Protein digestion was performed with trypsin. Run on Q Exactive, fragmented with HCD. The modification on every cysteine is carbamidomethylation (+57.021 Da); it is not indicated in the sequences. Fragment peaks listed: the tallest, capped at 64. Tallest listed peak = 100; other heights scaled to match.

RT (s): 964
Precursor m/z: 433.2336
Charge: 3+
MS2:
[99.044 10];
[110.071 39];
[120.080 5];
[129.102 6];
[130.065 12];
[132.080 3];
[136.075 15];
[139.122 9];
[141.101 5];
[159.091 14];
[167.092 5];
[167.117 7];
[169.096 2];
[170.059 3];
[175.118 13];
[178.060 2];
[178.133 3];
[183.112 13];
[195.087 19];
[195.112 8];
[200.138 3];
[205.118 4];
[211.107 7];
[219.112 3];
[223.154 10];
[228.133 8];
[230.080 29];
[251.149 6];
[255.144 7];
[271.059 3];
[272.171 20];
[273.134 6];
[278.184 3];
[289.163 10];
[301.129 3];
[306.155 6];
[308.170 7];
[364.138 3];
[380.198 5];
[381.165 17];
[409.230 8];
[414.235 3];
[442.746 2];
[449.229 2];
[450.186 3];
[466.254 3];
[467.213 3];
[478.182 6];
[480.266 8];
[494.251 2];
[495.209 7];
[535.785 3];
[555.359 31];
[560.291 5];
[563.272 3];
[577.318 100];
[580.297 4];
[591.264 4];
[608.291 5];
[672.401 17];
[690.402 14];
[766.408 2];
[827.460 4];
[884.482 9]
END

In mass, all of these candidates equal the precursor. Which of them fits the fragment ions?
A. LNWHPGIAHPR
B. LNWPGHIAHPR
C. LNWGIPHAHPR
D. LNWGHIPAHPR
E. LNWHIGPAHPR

The answer is D. Number of matched b and y ions: 9 for A, 9 for B, 11 for C, 15 for D and 11 for E.

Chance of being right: 0.99
Ion assignments:
110.07 → immonium H
141.10 → int PA-CO
159.09 → immonium W
167.09 → int GH-CO
169.10 → int PA
175.12 → y1
195.09 → int GH
200.14 → a2
205.12 → y3^2
211.11 → b2-NH3
223.15 → int HI-CO
228.13 → b2
251.15 → int HI
255.14 → y2-NH3
272.17 → y2
273.13 → int NW-CO
289.16 → y5^2
301.13 → int NW
306.16 → int PAH
308.17 → int GHI
381.17 → int WGH
409.23 → y3
414.24 → y7^2
442.75 → y8^2
480.27 → y4
494.25 → int WGHI
495.21 → int NWGH
535.79 → y9^2
560.29 → y5-NH3
577.32 → y5
580.30 → a5
591.26 → b5-NH3
608.29 → b5
690.40 → y6
827.46 → y7
884.48 → y8